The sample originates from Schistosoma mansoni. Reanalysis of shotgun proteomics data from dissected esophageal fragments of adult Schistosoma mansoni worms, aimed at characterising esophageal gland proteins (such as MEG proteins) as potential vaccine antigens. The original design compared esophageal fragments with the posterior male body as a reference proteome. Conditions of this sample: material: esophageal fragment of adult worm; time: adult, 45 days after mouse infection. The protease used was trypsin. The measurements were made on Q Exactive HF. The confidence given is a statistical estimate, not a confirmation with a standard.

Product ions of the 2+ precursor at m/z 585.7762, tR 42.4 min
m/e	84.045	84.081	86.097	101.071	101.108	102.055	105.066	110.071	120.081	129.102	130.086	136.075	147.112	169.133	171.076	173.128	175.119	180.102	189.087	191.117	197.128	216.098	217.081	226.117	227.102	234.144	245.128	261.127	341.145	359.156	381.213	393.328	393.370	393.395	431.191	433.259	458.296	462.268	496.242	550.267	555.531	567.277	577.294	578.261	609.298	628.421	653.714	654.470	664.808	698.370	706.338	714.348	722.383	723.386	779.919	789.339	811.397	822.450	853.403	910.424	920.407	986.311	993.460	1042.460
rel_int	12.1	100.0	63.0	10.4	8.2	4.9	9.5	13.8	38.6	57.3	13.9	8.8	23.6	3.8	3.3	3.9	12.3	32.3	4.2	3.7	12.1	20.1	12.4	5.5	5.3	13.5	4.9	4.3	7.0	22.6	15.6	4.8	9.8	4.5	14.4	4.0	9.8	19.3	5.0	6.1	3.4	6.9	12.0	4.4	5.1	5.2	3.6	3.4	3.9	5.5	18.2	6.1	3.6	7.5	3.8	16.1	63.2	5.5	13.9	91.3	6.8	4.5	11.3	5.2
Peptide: LM[+15.9949]GFEDSSLR (prob. 95%)
Modifications: oxidation on M2
Theoretical neutral mass: 1169.5387 Da
Precursor mass error: -0.7 ppm
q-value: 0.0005
From protein: Fas-associated factor-related (G4V6D7)
Neutral mass: 1169.538 Da
Peak labels:
m/z 175.119: y(1)
m/z 462.268: y(4)
m/z 577.294: y(5)
m/z 706.338: y(6)
m/z 853.403: y(7)
m/z 910.424: y(8)
m/z 261.127: b(2)
m/z 993.460: y(9)-CH4SO
m/z 197.128: b(2)-CH4SO
m/z 84.045: imm(E-H2O)
m/z 86.097: imm(L/I)
m/z 102.055: imm(E)
m/z 120.081: imm(F)
Likely co-fragmented peptide: KDDPFADFSK, charge 2, m/z 585.28; its peaks: y(1) 147.112, y(2) 234.144, b(3) 359.156, y(3) 381.213, y(4) 496.242, y(5) 567.277, y(6) 714.348, b(7) 789.339, y(7) 811.397